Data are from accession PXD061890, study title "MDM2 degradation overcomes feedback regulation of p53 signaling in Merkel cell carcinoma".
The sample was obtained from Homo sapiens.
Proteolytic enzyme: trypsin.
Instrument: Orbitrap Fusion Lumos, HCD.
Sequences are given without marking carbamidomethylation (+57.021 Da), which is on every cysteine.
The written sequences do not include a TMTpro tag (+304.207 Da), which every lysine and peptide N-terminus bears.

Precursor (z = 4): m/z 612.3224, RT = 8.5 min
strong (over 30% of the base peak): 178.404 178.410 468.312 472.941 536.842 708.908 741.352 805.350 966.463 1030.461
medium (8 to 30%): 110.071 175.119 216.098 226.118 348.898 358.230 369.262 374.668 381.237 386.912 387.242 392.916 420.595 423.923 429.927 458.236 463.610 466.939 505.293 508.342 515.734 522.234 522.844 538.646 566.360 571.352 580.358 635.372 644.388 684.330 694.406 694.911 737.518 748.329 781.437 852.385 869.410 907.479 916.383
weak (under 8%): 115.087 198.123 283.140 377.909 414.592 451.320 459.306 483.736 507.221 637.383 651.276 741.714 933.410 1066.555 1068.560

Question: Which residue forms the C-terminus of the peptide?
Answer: Arginine, i.e. R.

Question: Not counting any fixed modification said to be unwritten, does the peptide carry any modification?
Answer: Yes. Modification list: oxidation on M14.

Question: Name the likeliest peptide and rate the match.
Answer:
#1 KPTHSQEPQGPEAM(ox)ER (prob. 0.99)

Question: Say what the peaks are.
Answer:
imm(H): 110.071
y1: 175.119
int. PQ-CO: 198.123
int. SQ: 216.098
int. PQ: 226.118
int. PQG: 283.140
b4+++: 358.230
b1++: 369.262
y6++: 374.668
b5+++: 387.242
b6+++: 429.927
y4-CH4SO: 458.236
b3-H2O++: 459.306
b3++: 468.312
b7+++: 472.941
y9-CH4SO++: 483.736
b8+++: 505.293
y9-NH3++: 507.221
y9++: 515.734
y4: 522.234
b4++: 536.842
b5-H2O++: 571.352
b5++: 580.358
b6++: 644.388
y5: 651.276
y6-CH4SO: 684.330
b7++: 708.908
b1: 737.518
y7-CH4SO: 741.352
y6: 748.329
y7: 805.350
y8-CH4SO: 869.410
y8-NH3: 916.383
y8: 933.410
y9-CH4SO: 966.463
y9: 1030.461

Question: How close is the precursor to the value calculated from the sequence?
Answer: Error in ppm: +1.5 (calculated m/z 612.3215).

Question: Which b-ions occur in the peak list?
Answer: b1, b3, b4, b5, b6, b7 and b8.

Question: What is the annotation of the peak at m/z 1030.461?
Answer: m/z 1030.461 represents y9, namely the last 9 residues (PQGPEAMER), charge 1+.

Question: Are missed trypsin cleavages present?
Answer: The peptide contains none.